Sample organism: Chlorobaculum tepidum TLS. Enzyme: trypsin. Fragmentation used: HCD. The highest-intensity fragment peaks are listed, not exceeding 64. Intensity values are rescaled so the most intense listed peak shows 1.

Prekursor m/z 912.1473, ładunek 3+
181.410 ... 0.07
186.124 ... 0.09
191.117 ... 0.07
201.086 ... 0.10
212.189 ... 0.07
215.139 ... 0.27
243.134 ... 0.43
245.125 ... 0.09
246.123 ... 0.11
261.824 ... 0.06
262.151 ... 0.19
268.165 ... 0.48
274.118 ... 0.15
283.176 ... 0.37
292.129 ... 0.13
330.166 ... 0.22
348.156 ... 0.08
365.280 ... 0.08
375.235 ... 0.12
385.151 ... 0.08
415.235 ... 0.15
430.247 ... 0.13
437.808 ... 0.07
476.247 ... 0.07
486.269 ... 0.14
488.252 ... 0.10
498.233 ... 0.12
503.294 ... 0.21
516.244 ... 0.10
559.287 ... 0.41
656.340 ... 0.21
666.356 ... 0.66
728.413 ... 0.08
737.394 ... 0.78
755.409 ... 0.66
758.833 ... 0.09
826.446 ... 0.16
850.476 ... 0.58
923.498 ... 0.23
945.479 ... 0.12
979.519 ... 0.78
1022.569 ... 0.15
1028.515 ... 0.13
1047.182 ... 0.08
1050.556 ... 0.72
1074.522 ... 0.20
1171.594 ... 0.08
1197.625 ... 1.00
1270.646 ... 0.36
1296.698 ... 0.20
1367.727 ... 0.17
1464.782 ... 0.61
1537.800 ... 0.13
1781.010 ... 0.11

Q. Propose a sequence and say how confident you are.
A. LESWPGKFEPVPAVFAELAYQLSR, probability 0.99

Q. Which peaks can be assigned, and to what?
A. 186.124 [internal GK], 201.086 [internal AE], 215.139 [a2], 243.134 [b2], 245.125 [y2-NH3], 246.123 [internal SW-CO], 262.151 [y2], 268.165 [internal VPA], 274.118 [internal SW], 283.176 [internal PGK], 292.129 [internal YQ], 330.166 [b3], 348.156 [internal FAE], 375.235 [y3], 415.235 [internal PAVF], 430.247 [internal PGKF], 476.247 [internal LAYQ], 486.269 [y4-NH3], 488.252 [a4], 498.233 [b4-H2O], 503.294 [y4], 516.244 [b4], 559.287 [internal PGKFE], 656.340 [internal PGKFEP], 666.356 [y5], 737.394 [y6], 850.476 [y7], 945.479 [b8], 979.519 [y8], 1050.556 [y9], 1074.522 [b9], 1197.625 [y10], 1270.646 [b11], 1296.698 [y11], 1464.782 [y13], 1537.800 [b14]

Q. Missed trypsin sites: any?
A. It contains 1, located after K7.